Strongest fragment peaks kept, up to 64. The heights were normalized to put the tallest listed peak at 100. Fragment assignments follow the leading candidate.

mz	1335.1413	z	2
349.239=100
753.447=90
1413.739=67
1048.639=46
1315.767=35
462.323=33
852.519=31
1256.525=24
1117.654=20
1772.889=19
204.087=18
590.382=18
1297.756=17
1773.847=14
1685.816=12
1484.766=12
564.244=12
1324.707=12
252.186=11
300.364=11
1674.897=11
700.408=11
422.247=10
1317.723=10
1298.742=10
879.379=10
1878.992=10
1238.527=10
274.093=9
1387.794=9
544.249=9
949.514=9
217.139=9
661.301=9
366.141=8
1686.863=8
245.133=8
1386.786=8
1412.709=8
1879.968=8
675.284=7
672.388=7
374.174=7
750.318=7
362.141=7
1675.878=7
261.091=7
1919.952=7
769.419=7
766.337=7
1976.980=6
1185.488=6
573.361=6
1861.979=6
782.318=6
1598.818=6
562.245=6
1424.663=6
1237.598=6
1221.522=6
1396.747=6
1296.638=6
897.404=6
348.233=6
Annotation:
| m/z | ion |
|---|---|
| 252.186 | y2 +TK(+4) |
| 349.239 | y3 +P |
| 462.323 | y4 +L |
| 590.382 | y5 +Q |
| 753.447 | y6 +Y |
| 852.519 | y7 +V |
| 1048.639 | y9 +PV |
| 1413.739 | y12 +PTS(ph) |
| 1484.766 | y13 +A |
| 1598.818 | y14 +N |
| 1772.889 | y16 +SS |
| 1919.952 | y17 +F |
| 1976.980 | y18 +G |
| 245.133 | b2 +LM |
| 374.174 | b3 +E |
| 750.318 | b7 |
| 1185.488 | b11 |
| 1256.525 | b12 +A |
| 573.361 | y5-NH3 |
| 1117.654 | y10-H3PO4 |
| 1315.767 | y12-H3PO4 |
| 1386.786 | y13-H3PO4 |
| 1674.897 | y16-H3PO4 |
| 1878.992 | y18-H3PO4 |
| 544.249 | b5-H2O |
| 675.284 | b6-H2O |
| 879.379 | b8-H2O |
| 1238.527 | b12-H2O |
| 217.139 | a2 |
| 261.091 | int. ME |
| 362.141 | int. MET |
| 661.301 | int. PTS(ph)PVV |
| 700.408 | int. PVVYQL |
| 1387.794 | y13-H3PO4+i |
What it could be:
* LMETSMGFSSNAPTS(ph)PVVYQLPTK(+4) 98%
PTMs: phosphorylation on S15 and a SILAC label on K24; Intensity explained: 72%; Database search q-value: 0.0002; Species: Homo sapiens; Measured neutral mass: 2668.268 Da

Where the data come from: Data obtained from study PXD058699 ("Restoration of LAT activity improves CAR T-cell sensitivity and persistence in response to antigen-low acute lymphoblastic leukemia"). Organism: Homo sapiens. Experimental condition: strain: Jurkat (CD22BBz CAR clone) co-incubated with NALM6; material: cells; time: 15 min co-incubation; extract: phosphopeptides (TiO2 and Fe-NTA enrichment); fraction: high pH fraction 11. Proteins were digested with trypsin. Setup: Q Exactive HF-X, HCD.